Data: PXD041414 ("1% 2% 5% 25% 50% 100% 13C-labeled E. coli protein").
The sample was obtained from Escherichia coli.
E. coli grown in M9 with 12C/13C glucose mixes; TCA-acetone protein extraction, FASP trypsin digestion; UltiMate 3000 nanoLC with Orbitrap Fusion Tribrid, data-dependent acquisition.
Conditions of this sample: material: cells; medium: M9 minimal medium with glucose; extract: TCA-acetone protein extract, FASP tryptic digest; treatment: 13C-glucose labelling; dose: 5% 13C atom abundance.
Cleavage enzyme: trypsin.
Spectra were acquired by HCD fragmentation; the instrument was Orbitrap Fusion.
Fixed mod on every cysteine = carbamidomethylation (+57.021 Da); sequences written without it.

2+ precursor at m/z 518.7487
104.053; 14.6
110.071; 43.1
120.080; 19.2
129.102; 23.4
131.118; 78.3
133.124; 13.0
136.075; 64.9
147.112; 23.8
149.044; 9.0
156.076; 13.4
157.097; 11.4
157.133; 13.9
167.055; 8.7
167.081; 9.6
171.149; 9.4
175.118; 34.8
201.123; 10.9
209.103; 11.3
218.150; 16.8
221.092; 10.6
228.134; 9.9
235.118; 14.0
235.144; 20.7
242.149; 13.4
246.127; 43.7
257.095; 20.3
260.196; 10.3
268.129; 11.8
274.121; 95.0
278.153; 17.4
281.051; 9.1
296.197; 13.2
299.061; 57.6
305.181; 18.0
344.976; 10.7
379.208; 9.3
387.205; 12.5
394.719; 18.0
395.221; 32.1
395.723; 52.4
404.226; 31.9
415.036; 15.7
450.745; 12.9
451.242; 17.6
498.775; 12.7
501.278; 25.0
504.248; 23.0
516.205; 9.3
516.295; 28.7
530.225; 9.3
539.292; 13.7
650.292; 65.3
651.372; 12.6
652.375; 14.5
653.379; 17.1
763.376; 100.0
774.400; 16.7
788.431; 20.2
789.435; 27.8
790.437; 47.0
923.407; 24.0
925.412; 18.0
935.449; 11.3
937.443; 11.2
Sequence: LCLMDTQR - 99%
Elemental formula: C41H73N13O14S2
Calculated monoisotopic mass: 1035.4841 Da
Precursor mass error: -1.2 ppm
Matched intensity: 28%
Protein: Magnesium transport protein CorA (corA, P0ABI6)
Residues: 190-197
Organism: Escherichia coli
Precursor neutral mass: 1035.483 Da
Order taken from the database: M4-D5, T6-Q7
Fragment matches: 763.376 y6, 274.121 b2, 650.292 y5, 246.127 a2, 175.118 y1, 404.226 y3, 923.407 y7, 104.053 Imm-M, 387.205 b3